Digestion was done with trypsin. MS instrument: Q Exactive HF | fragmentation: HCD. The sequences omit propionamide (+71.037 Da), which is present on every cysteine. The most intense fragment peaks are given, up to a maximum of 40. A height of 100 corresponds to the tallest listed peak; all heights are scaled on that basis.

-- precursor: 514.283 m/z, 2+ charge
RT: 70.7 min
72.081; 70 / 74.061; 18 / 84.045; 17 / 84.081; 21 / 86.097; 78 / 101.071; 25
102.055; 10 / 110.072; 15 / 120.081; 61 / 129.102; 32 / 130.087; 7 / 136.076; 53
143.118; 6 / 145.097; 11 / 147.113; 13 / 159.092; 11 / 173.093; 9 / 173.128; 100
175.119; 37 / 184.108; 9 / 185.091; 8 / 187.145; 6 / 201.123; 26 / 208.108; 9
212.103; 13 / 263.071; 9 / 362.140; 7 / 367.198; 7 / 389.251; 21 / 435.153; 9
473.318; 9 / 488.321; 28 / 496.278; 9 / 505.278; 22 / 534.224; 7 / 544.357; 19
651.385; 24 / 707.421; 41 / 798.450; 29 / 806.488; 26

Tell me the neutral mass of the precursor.
A neutral mass of 1026.551 Da follows from (m/z − 1.00728) × 2.

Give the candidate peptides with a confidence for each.
QTFYVTLR
Estimated probability: 0.99

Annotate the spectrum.
internal VT-CO	173.13
imm L/I	86.10
imm V	72.08
imm F	120.08
imm Y	136.08
y1+	175.12
y6+	798.45
y4+	488.32
internal VT	201.12
a1+	101.07
y5+	651.39
parent-H2O++	505.28
y3+	389.25
imm T	74.06
imm Q-NH3	84.05
b2-H2O+	212.10

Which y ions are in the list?
y1, y3, y4, y5 and y6.